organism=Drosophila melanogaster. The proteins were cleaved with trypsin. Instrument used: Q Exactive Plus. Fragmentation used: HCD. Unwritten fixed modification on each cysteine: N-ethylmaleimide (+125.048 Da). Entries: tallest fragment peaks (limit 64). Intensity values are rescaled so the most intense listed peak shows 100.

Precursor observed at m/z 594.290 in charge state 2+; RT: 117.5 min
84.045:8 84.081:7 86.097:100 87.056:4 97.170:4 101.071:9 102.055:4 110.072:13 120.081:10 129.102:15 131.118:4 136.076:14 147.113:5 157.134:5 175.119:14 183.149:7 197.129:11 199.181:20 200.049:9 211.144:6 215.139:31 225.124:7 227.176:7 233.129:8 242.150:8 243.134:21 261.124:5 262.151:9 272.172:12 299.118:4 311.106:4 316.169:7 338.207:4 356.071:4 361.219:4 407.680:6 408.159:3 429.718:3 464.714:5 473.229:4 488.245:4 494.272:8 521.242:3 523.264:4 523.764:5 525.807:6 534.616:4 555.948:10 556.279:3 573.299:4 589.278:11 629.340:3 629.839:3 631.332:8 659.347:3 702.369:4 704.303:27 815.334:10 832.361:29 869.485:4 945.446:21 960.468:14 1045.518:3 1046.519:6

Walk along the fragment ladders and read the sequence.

Since the precursor at m/z 594.290 has charge 2+, its neutral mass is 1186.565 Da.

y fragments, read from the C-terminus, starting with one water and one proton (19.018):
y1 175.119: +156.101 = R
y2 262.151: +87.032 = S
y3 361.219: +99.068 = V
y4 589.278: +228.059 = C(+125.05)
y5 704.303: +115.025 = D
y6 832.361: +128.058 = Q
y7 945.446: +113.085 = L/I
Difference between MH+ and the last y ion: 242.13 = a mass that would fit E + L/I, or K + N

Reading, N- to C-terminus: <gap 242.13>LQDCVSR (unresolved stretches are given as masses). Leu and Ile weigh the same, so both are written L.

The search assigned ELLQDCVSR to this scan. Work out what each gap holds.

- EL: calculated 242.127, observed 242.13
Its calculated mass is 1186.565 Da, and the precursor gives 1186.565.

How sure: 0.99
Fragment ions:
86.097 imm(L/I)
215.139 a2
832.361 y6
704.303 y5
243.134 b2
945.446 y7
199.181 LL-CO internal
175.119 y1
589.278 y4
815.334 y6-NH3
101.071 imm(Q)
262.151 y2
84.045 imm(E-H2O)
242.150 LQ internal
227.176 LL internal
225.124 b2-H2O
407.680 y6-H2O^2
464.714 y7-NH3^2
361.219 y3
102.055 a1
473.229 y7^2
338.207 b3-H2O